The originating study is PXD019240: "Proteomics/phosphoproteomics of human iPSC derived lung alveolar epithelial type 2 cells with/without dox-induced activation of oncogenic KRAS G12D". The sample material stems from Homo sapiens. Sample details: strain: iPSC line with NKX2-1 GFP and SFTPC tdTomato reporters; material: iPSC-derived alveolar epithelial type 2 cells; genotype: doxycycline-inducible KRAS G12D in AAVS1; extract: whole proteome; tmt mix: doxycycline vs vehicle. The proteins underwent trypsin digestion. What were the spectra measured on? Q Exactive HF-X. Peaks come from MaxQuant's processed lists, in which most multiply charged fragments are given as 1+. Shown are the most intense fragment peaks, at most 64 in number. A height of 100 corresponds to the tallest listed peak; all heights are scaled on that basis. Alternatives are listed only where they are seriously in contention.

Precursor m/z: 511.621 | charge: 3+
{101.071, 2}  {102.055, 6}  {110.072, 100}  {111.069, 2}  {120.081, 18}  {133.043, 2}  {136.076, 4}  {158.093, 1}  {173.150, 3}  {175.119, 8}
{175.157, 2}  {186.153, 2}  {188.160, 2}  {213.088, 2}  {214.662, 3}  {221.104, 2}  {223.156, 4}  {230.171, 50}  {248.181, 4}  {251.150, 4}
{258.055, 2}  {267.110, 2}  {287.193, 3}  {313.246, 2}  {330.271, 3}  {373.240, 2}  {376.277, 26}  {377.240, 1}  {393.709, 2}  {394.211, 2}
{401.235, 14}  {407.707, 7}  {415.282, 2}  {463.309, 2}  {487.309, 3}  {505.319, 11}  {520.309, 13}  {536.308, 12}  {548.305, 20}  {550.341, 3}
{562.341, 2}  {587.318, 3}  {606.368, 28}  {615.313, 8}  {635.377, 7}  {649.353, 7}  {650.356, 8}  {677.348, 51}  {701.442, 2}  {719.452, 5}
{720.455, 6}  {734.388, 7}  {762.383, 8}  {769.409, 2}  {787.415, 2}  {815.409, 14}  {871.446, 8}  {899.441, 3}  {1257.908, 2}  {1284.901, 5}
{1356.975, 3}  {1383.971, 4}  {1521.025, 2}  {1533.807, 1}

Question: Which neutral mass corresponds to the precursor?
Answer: Neutral mass = 3 × (m/z − 1.00728) = 1531.841 Da.

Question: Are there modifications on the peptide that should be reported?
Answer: Yes. To be listed: a TMT 6/10/11-plex tag on the N-terminus and a TMT 6/10/11-plex tag on K9.

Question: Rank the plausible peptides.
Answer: (tmt)-GNFEHLTEK(tmt) - 99%

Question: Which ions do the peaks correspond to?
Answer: imm. E = 102.055, imm. H = 110.072, imm. F = 120.081, int(HL-CO) = 223.156, tag ion = 230.171, int(HL) = 251.150, int(EH) = 267.110, b1+ = 287.193, a2+ = 373.240, y1+ = 376.277, b2+ = 401.235, b5++ = 407.707, y2-H2O+ = 487.309, y2+ = 505.319, a3+ = 520.309, b3+ = 548.305, y3+ = 606.368, a4+ = 649.353, b4+ = 677.348, y4-H2O+ = 701.442, y4+ = 719.452